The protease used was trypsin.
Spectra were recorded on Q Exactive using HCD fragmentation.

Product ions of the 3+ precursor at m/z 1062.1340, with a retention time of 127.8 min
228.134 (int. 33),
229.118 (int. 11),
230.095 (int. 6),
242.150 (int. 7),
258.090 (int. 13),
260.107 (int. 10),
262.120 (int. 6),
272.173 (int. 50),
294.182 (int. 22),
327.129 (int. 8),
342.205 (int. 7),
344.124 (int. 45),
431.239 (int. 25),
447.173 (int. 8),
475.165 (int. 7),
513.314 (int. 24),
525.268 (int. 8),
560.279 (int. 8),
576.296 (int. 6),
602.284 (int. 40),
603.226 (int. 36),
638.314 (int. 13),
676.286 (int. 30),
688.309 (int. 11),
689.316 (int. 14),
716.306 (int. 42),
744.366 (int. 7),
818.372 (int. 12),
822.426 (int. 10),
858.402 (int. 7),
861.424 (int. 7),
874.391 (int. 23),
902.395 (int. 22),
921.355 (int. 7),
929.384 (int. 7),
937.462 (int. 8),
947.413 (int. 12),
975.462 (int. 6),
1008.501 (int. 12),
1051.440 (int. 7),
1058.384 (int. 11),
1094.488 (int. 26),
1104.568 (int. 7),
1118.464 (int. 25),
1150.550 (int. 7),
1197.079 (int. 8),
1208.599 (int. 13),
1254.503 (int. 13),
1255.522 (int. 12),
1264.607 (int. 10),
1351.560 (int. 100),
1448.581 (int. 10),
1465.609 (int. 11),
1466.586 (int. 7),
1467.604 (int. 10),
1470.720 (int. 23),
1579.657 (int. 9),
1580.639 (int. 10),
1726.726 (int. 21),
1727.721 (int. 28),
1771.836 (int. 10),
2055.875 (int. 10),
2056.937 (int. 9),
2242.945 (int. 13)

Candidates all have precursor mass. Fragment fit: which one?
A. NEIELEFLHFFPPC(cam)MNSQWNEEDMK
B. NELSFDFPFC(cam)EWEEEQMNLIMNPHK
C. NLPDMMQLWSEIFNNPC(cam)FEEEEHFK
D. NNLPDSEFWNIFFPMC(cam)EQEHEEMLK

C - NLPDMMQLWSEIFNNPC(cam)FEEEEHFK.

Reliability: 99%
Peak annotations: b2+ (228.134), y2+ (294.182), y3+ (431.239), y4+ (560.279), internal PDMMQ (603.226), y10++ (676.286), y5+ (689.316), y6+ (818.372), y7-H2O+ (929.384), y7+ (947.413), y8+ (1094.488), y9+ (1254.503), y10+ (1351.560), y11-NH3+ (1448.581), y11+ (1465.609), y12+ (1579.657), y13+ (1726.726), y13+ 13C (1727.721), y16+ (2055.875)